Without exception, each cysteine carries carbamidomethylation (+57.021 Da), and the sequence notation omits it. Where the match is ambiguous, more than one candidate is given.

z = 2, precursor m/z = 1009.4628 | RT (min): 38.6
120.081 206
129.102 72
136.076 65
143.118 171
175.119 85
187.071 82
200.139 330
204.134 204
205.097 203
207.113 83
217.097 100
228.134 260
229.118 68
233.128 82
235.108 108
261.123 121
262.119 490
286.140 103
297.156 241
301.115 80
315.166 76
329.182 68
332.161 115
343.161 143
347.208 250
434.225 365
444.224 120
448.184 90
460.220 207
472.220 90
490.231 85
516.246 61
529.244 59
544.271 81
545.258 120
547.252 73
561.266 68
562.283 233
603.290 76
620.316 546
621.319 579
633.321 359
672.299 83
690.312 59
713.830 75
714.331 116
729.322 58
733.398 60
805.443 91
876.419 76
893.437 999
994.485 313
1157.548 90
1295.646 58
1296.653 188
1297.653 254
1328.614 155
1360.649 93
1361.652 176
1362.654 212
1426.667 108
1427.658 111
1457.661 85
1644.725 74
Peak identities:
204.134	y2
434.225	y4
562.283	y5
633.321	y6
893.437	y8
994.485	y9
1157.548	y10
1328.614	y12
1457.661	y13
205.097	b2
262.119	b3
490.231	b5
561.266	b6
690.312	b7
129.102	y1-H2O
329.182	y3-H2O
544.271	y5-H2O
545.258	y5-NH3
472.220	b5-H2O
672.299	b7-H2O
187.071	int. DA
207.113	int. YA-CO
228.134	int. GGI
229.118	int. ID
233.128	int. PY-CO
235.108	int. YA
261.123	int. PY
286.140	int. GID
301.115	int. EGN
332.161	int. PYA
343.161	int. GGID
460.220	int. PYAQ
547.252	int. PYAQS
120.081	Imm-F
136.076	Imm-Y
Shortlist:
1. FGGIDAEGNYTPYAQSE[Methyl]GK (confidence 0.90)
Formula: C89H128N22O32 | Intensity explained: 57% | Cleavages seen: 12 of 18 | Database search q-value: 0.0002 | Observed mass: 2016.911 Da

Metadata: The sample material stems from Prevotella intermedia ATCC 25611 = DSM 20706. Recorded for this sample: strain: ATCC 25611; medium: brain-heart infusion and tryptic soy broth with hemin, vitamin K and cysteine; time: 24 h growth. Digestion was done with trypsin. For these measurements the instrument was Orbitrap Fusion Lumos.